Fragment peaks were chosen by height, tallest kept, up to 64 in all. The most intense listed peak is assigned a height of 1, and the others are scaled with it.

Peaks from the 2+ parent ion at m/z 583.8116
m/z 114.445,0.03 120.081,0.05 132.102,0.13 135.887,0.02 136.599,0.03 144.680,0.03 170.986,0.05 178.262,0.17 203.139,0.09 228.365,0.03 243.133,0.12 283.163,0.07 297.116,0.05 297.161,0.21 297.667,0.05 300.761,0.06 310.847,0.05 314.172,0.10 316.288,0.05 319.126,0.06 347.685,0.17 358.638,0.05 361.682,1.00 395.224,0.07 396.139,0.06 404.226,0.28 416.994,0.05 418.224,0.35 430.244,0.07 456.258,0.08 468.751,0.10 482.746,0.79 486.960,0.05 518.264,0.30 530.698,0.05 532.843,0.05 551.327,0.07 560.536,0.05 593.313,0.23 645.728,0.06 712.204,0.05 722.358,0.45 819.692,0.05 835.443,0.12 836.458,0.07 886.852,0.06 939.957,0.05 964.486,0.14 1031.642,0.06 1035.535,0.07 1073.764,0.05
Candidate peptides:
1. DRLAHEIEAL (confidence 0.99)
Modifications: none | Precursor error: -0.4 ppm | Matched intensity: 63% | Bond coverage: 6 of 9 | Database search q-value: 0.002 | From protein: Nardilysin (NRDC, O43847) | Position in protein: 1051-1060 | Organism: Homo sapiens | Neutral mass: 1165.609 Da | Order not shown by the fragments: D1-A4
Matched peaks:
- y1, 132.102
- y2, 203.139
- internal EI, 243.133
- b5^2+, 297.161
- y3-H2O, 314.172
- b6^2+, 361.682
- b7^2+, 418.224
- b4, 456.258
- b8^2+, 482.746
- b9^2+, 518.264
- b5, 593.313
- b6, 722.358
- b7, 835.443
- b8, 964.486

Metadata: The biological material was derived from Homo sapiens. Recorded for this sample: clinical group: acute myeloid leukemia; extract: HLA-bound peptides (immunoprecipitation). Enzyme: none (no digestion step). Acquired with HCD fragmentation.